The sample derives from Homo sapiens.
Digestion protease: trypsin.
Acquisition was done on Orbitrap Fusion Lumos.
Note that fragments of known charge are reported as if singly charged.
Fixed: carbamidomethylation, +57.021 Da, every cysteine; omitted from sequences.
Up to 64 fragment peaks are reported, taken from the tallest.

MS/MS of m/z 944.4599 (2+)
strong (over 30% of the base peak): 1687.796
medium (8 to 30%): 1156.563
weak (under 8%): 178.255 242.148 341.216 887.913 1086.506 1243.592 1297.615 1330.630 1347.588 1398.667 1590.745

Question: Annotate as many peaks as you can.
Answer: [(242.148, "y2"), (341.216, "y3"), (887.913, "y16++"), (1086.506, "b10"), (1156.563, "y10"), (1243.592, "y11"), (1330.630, "y12"), (1590.745, "y14"), (1687.796, "y15")]

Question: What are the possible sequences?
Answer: LSPPYSSPQEFAQDVGR[+10.0083] (99%)

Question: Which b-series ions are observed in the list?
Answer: b10.

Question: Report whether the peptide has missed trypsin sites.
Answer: None present.

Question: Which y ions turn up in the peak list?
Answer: y2, y3, y10, y11, y12, y14, y15 and y16.

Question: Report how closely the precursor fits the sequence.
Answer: theoretical_mz=944.4592; error=+0.8 ppm.